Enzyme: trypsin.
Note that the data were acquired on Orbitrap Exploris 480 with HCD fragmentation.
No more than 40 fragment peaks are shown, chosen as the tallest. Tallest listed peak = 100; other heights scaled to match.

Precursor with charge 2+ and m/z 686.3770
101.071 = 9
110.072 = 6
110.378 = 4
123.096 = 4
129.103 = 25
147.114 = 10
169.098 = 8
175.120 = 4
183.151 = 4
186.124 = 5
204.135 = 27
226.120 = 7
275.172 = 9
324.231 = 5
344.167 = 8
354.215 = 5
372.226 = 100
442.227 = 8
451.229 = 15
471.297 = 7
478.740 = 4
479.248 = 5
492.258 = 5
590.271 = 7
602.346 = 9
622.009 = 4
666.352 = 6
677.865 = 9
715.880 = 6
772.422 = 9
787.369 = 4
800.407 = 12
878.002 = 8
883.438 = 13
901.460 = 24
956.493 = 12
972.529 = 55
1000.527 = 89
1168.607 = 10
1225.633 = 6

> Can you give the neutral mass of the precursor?
From (m/z − 1.00728) × 2 we get 1370.739 Da.

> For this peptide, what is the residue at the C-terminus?
Residue: lysine (K).

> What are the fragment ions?
147.114 -> y1 +K; 204.135 -> y2 +G; 275.172 -> y3 +A; 372.226 -> y4 +P; 471.297 -> y5 +V; 590.271 -> b5; 344.167 -> b6 2+ +P; 800.407 -> b7 +I; 901.460 -> b8 +T; 451.229 -> b8 2+; 1000.527 -> b9 +V; 1168.607 -> b11 +PA; 1225.633 -> b12 +G; 129.103 -> y1-H2O; 186.124 -> y2-H2O; 354.215 -> y4-H2O; 883.438 -> b8-H2O; 442.227 -> b8-H2O 2+; 492.258 -> b9-NH3 2+; 972.529 -> a9; 677.865 -> p-NH3 2+; 169.098 -> int PA; 226.120 -> int PAG

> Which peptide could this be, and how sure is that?
RDNFGPITVPAGK
Estimated confidence: 99%